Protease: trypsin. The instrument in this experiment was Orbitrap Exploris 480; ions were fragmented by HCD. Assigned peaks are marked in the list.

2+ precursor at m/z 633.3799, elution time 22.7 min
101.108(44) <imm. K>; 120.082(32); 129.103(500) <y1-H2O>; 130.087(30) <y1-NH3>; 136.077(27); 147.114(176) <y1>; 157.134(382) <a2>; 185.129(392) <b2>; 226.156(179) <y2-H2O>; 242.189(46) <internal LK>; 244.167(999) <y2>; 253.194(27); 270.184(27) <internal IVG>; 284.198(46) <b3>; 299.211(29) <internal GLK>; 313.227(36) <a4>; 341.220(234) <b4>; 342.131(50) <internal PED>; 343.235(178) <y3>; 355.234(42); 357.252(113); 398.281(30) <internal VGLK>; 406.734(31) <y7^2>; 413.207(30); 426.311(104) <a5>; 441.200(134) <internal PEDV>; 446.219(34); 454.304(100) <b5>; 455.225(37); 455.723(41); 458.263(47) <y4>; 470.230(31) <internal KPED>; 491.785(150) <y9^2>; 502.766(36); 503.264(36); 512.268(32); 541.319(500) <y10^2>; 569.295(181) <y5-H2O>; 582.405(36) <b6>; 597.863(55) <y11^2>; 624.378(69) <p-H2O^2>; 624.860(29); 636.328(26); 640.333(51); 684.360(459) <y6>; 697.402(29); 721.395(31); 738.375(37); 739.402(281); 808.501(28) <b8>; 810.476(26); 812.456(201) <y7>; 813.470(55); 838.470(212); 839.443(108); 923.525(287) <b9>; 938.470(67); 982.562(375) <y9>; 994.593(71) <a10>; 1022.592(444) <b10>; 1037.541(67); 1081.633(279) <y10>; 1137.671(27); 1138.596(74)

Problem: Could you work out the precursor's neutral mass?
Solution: First m/z − 1.00728, then × 2: 1264.745 Da.

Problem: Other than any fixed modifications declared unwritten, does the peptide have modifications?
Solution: No, there is none to report.

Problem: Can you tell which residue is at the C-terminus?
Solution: K, lysine.

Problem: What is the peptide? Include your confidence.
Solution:
- AIVGLKPEDVPK	near certain, 99%

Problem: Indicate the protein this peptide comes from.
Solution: Sulfite reductase (NADPH) (DEACI_1836, A0A8S0VWS6), residues 129 to 140.

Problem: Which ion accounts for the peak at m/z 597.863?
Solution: The annotation at m/z 597.863 is y11^2, which stands for the last 11 residues (IVGLKPEDVPK), charge 2+.